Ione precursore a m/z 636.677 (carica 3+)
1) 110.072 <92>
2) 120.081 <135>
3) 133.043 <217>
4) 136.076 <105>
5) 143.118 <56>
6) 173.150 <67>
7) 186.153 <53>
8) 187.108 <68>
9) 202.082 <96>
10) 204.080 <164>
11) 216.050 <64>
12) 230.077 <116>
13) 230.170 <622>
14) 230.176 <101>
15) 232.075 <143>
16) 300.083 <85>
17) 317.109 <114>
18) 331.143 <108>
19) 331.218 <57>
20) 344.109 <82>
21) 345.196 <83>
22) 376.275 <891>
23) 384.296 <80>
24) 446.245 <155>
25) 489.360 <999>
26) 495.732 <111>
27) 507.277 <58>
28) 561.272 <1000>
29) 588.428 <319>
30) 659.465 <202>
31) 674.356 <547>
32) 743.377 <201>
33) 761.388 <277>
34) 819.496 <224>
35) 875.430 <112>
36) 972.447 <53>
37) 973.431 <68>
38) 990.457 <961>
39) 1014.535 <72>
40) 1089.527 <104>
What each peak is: 561.272 is b3 | 489.360 is y2 | 990.457 is b7 | 376.275 is y1 | 230.170 is intact tag | 674.356 is b4 | 588.428 is y3 | 761.388 is b5 | 819.496 is y5 | 133.043 is imm. C(cam) | 659.465 is y4 | 743.377 is b5-H2O | 204.080 is int(C[Carbamidomethyl]A-CO) | 446.245 is b2 | 232.075 is int(C[Carbamidomethyl]A) | 230.077 is int(ND) | 317.109 is int(SND) | 875.430 is b6 | 331.143 is int(VC[Carbamidomethyl]A) | 1089.527 is b8 | 202.082 is int(SN) | 973.431 is b7-NH3 | 331.218 is b1 | 972.447 is b7-H2O
Peptide: [TMT6plex]-TDDLSNDVC[Carbamidomethyl]AVLK[TMT6plex]
Certainty: 99%
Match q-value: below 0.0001 | Protein match: Serine/threonine-protein kinase N2 (PKN2, Q16513) | Protein positions: 386-398 | Precursor neutral mass: 1907.009 Da

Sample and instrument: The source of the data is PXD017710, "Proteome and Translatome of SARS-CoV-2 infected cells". organism=Homo sapiens. Recorded for this sample: run type: fraction series; material: cells; fraction: 3. Protein cleavage by trypsin. Measured on Q Exactive HF (HCD).